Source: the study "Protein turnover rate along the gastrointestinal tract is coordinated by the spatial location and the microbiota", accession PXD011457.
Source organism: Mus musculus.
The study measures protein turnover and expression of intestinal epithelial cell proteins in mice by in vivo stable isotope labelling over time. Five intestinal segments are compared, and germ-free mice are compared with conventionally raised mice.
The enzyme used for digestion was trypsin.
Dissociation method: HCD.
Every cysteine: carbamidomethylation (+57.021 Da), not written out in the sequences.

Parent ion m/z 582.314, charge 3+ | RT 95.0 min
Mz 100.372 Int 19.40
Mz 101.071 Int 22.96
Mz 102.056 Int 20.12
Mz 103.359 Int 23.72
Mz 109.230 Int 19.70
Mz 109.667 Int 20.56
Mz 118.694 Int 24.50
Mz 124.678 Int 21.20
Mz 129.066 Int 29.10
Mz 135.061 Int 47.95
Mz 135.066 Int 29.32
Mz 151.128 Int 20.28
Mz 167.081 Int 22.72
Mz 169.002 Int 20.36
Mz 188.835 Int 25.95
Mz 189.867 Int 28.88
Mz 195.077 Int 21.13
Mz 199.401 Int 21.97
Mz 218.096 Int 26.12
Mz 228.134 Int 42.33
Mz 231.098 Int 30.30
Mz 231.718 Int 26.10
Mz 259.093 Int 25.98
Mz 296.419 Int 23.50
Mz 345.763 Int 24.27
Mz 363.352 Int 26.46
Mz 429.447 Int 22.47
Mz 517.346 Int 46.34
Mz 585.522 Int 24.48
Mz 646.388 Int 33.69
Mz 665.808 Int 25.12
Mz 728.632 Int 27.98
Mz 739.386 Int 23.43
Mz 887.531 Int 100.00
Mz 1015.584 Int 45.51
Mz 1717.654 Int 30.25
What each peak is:
| m/z | ion |
|---|---|
| 101.071 | Q immonium |
| 102.056 | a1 |
| 231.098 | a2 |
| 259.093 | b2 |
| 517.346 | y4 |
| 646.388 | y5 |
| 887.531 | y8 |
| 1015.584 | y9 |
Peptide call: EELNMIQGALELRTK
Match probability: 90%
Modifications: none
Molecular formula: C74H129N21O25S
Calculated mass: 1743.9189 Da
Species: Mus musculus
Neutral mass: 1743.920 Da
Stretches of unproven order: L3-I6, G8-L10, L12-K15